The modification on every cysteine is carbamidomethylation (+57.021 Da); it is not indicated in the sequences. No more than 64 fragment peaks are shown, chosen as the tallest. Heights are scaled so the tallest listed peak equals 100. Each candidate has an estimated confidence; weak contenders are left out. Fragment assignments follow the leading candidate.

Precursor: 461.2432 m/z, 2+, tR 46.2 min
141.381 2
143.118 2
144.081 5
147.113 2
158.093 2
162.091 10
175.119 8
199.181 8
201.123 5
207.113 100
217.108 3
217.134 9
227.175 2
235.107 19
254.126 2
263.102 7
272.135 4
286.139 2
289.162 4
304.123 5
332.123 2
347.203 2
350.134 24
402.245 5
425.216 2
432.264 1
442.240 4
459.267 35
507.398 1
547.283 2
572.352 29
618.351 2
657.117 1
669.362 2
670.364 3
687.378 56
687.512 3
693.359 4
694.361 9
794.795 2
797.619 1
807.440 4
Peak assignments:
158.093  y1-NH3
175.119  y1
207.113  a2
235.107  b2
263.102  internal FD
272.135  y2-NH3
286.139  internal DLG
289.162  y2
332.123  b3-H2O
350.134  b3
402.245  y3
442.240  y4-NH3
459.267  y4
572.352  y5
669.362  y6-H2O
687.378  y6
Proposed peptides: {"SFDLGINR": "near certain"}
Molecular formula: C40H64N12O13
Monoisotopic mass: 920.4716 Da
Precursor error: +0.3 ppm
Intensity explained: 77%
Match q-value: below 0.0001
Protein: Glycerophosphocholine choline phosphodiesterase ENPP6 (ENPP6, F1N5C8)
Protein positions: 102-109
Neutral mass: 920.472 Da
Residues the ladder does not order: S1-F2

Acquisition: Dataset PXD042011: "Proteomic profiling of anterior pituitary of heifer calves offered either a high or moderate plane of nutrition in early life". The analysed material came from Bos taurus. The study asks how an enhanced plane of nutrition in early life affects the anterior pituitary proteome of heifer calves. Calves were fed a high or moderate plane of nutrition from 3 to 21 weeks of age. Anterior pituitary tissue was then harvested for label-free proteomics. Sample conditions: material: anterior pituitary; time: 21 weeks of age. Proteolysis was carried out with trypsin. Note that the data were acquired on Q Exactive HF with HCD fragmentation.